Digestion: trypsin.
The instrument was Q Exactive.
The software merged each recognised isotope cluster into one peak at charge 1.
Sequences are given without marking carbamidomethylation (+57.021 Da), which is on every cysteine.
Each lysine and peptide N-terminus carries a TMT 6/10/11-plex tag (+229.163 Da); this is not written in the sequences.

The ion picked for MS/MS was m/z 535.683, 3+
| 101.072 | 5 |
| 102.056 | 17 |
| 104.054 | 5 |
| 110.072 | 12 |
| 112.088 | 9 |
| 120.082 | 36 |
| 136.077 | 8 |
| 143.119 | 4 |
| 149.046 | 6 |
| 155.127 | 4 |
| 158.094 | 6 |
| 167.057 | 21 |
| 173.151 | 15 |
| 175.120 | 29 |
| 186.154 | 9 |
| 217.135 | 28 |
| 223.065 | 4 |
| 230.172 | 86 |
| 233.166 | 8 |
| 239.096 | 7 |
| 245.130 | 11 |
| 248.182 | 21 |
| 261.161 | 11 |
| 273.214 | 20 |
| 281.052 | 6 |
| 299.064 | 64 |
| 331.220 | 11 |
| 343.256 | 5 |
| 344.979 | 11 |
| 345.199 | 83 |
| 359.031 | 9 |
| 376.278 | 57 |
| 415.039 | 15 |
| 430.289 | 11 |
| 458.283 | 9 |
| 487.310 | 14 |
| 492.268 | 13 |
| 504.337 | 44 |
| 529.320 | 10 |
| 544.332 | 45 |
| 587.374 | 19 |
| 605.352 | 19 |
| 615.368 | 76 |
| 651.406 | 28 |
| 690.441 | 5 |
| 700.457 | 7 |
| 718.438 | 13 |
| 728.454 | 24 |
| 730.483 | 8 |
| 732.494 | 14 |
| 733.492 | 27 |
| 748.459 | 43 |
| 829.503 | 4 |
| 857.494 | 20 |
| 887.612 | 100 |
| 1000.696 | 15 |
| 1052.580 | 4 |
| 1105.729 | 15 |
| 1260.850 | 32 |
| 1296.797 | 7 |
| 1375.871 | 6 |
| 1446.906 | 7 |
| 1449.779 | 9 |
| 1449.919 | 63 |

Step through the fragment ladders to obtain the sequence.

The neutral mass calculated from the precursor m/z 535.683 and charge 3+ is 1604.027 Da.

y ladder, read from the C-terminal end, beginning with water plus a proton (19.018):
y1 376.278: +357.260 = K(+229.16)
y? 887.612: +511.334 = a gap, left open
y? 1000.696: +113.084 = L/I
y? 1260.850: +260.154 = a gap that may be F + L/I (this step gives no order)
Going from the last y ion to the whole peptide (MH+): 344.18 = perhaps D, after taking off the terminal +229.16

b series from the N-terminal end, starting value H+ (1.007):
b1 345.199: +344.192 = perhaps D, after taking off the terminal +229.16
b2 492.268: +147.069 = F
b3 605.352: +113.084 = L/I
b4 718.438: +113.086 = L/I

Partial sequence: <gap 344.192>FLL<gap 511.334>K. Mass does not tell L from I, so L stands for either.

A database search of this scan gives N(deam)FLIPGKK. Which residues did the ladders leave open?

(tmt)-N(deam) accounts for the 344.192 gap (calc. 344.190).
PGK(tmt) accounts for the 511.334 gap (calc. 511.332).
The whole peptide comes to 1604.027 Da, against 1604.027 measured.

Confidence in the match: 0.98
Explained peaks: 887.612 is y4, 230.172 is cleaved tag, 345.199 is b1, 376.278 is y1, 120.082 is imm(F), 1260.850 is y7, 605.352 is b3, 1000.696 is y5, 718.438 is b4, 492.268 is b2, 690.441 is a4